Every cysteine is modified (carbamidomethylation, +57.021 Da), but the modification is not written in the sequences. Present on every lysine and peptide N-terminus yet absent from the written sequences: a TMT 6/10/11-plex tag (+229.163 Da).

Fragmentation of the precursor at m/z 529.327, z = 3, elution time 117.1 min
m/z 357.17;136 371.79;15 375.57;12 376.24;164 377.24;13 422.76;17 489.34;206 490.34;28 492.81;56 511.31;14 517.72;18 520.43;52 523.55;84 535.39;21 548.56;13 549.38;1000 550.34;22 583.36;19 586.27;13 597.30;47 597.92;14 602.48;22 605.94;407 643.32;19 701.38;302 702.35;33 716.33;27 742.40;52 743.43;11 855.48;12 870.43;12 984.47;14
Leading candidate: DLQGVQNLLK, probability 0.99
Mods: only the fixed ones
Formula: C65[13C]8H126N16[15N]2O20
Share of listed intensity explained: 73%
Backbone bonds with an ion: 5 of 9
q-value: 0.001
Protein match: Spectrin alpha chain, erythrocytic 1 (SPTA1, P02549)
Position in protein: 1744-1753
Protein's organism: Homo sapiens
Observed mass: 1584.959 Da
Residues whose order the peaks leave open: D1-V5
Peak assignments: {"376.24": "y1", "377.24": "y1 13C", "489.34": "y2", "490.34": "y2 13C", "492.81": "b7(2+)", "523.55": "precursor-H2O(3+)", "549.38": "b8(2+)", "602.48": "y3", "605.94": "b9(2+)", "716.33": "y4", "742.40": "b5", "743.43": "b5 13C", "870.43": "b6", "984.47": "b7"}

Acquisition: This one is from Homo sapiens. Proteins were cut into peptides with trypsin. How were the spectra acquired? On Orbitrap Fusion, using CID. The fragment scans are low resolution (about ±0.5 m/z).